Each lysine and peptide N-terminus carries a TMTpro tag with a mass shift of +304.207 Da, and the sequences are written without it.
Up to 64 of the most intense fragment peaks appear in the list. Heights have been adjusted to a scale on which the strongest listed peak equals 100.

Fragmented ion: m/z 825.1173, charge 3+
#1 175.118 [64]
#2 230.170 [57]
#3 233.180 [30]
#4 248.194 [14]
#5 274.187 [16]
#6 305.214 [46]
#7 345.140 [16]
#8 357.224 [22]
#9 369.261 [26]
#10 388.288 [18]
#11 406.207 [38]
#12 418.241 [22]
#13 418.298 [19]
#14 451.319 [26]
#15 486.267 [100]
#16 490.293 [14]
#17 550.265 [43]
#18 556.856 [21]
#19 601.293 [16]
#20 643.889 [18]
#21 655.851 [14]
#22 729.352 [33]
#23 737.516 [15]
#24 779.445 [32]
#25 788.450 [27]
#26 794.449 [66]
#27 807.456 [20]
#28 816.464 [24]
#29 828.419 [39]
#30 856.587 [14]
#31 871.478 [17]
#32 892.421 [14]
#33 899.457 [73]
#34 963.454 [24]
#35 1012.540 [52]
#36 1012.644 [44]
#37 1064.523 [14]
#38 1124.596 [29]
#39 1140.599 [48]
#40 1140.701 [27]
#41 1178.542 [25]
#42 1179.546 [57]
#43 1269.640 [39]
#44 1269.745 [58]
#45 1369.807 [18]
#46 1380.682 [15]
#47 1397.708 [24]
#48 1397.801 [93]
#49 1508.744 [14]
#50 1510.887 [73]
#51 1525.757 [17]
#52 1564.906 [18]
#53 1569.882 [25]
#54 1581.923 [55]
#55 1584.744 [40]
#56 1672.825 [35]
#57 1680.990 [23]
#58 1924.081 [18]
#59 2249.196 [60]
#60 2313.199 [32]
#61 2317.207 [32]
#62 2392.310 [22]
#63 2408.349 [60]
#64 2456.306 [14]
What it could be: {"KFQQEQLAVQDEM(ox)VR": "almost certain"}
Theoretical neutral mass: 2472.3292 Da
Error: +0.4 ppm
Explained intensity: 56%
Bonds covered: 11 of 14
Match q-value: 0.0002
Species: Mus musculus
Fragment annotation:
#1 175.118 [64] (y1+)
#2 230.170 [57] (?)
#3 233.180 [30] (?)
#4 248.194 [14] (?)
#5 274.187 [16] (y2+)
#6 305.214 [46] (tag ion)
#7 345.140 [16] (?)
#8 357.224 [22] (y3-CH4SO+)
#9 369.261 [26] (b1++)
#10 388.288 [18] (?)
#11 406.207 [38] (?)
#12 418.241 [22] (?)
#13 418.298 [19] (?)
#14 451.319 [26] (?)
#15 486.267 [100] (y4-CH4SO+)
#16 490.293 [14] (?)
#17 550.265 [43] (y4+)
#18 556.856 [21] (?)
#19 601.293 [16] (y5-CH4SO+)
#20 643.889 [18] (?)
#21 655.851 [14] (?)
#22 729.352 [33] (y6-CH4SO+)
#23 737.516 [15] (b1+)
#24 779.445 [32] (?)
#25 788.450 [27] (?)
#26 794.449 [66] (?)
#27 807.456 [20] (?)
#28 816.464 [24] (?)
#29 828.419 [39] (y7-CH4SO+)
#30 856.587 [14] (a2+)
#31 871.478 [17] (?)
#32 892.421 [14] (y7+)
#33 899.457 [73] (y8-CH4SO+)
#34 963.454 [24] (y8+)
#35 1012.540 [52] (y9-CH4SO+)
#36 1012.644 [44] (b3+)
#37 1064.523 [14] (?)
#38 1124.596 [29] (?)
#39 1140.599 [48] (y10-CH4SO+)
#40 1140.701 [27] (b4+)
#41 1178.542 [25] (?)
#42 1179.546 [57] (?)
#43 1269.640 [39] (y11-CH4SO+)
#44 1269.745 [58] (b5+)
#45 1369.807 [18] (a6+)
#46 1380.682 [15] (?)
#47 1397.708 [24] (y12-CH4SO+)
#48 1397.801 [93] (b6+)
#49 1508.744 [14] (?)
#50 1510.887 [73] (b7+)
#51 1525.757 [17] (y13-CH4SO+)
#52 1564.906 [18] (b8-NH3+)
#53 1569.882 [25] (?)
#54 1581.923 [55] (b8+)
#55 1584.744 [40] (?)
#56 1672.825 [35] (y14-CH4SO+)
#57 1680.990 [23] (b9+)
#58 1924.081 [18] (b11+)
#59 2249.196 [60] (?)
#60 2313.199 [32] (?)
#61 2317.207 [32] (?)
#62 2392.310 [22] (?)
#63 2408.349 [60] (?)
#64 2456.306 [14] (?)

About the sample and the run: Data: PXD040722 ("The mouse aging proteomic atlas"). organism=Mus musculus. Proteins were subjected to digestion with trypsin. Data were collected on Orbitrap Fusion Lumos.